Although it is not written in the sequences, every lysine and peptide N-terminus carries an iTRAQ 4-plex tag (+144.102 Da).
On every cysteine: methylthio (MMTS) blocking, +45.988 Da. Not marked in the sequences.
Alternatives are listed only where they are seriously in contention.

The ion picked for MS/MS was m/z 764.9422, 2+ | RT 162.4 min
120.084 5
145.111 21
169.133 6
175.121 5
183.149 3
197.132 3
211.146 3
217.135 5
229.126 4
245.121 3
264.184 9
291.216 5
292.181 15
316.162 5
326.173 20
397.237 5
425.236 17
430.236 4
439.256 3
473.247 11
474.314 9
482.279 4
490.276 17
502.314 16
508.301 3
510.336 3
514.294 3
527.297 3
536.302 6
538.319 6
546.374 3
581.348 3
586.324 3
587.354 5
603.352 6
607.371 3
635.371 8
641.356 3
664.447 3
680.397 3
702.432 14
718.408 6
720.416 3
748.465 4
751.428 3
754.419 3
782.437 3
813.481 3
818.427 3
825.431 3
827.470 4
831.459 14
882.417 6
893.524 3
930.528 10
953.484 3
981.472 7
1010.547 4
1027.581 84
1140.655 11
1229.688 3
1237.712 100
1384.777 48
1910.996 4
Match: FPLPVEVIPFAR
Reliability: 0.99
Other contenders: none
Modified residues: only the fixed ones
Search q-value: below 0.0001
From protein: Ribose-5-phosphate isomerase A (rpiA, B5ENJ5)
Residues: 129-140
Measured neutral mass: 1527.870 Da
Order not fixed by the main ion series: P9-A11
Fragment ions:
175.12: y1
490.28: y4
603.35: y5
702.43: y6
831.46: y7
930.53: y8
1027.58: y9
514.29: y9^2
1140.66: y10
1237.71: y11
292.18: b1
502.31: b3
827.47: b6
229.13: y2-NH3
473.25: y4-NH3
586.32: y5-NH3
1010.55: y9-NH3
581.35: b4-H2O
264.18: a1
474.31: a3
316.16: internal PFA
425.24: internal PVEV
536.30: internal PLPVE
538.32: internal PVEVI
635.37: internal PLPVEV

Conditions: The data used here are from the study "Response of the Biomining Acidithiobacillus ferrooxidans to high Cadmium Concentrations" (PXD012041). organism=Acidithiobacillus ferrooxidans ATCC 53993. The proteins were cleaved with trypsin. The mass spectrometer used for acquisition was TripleTOF 5600.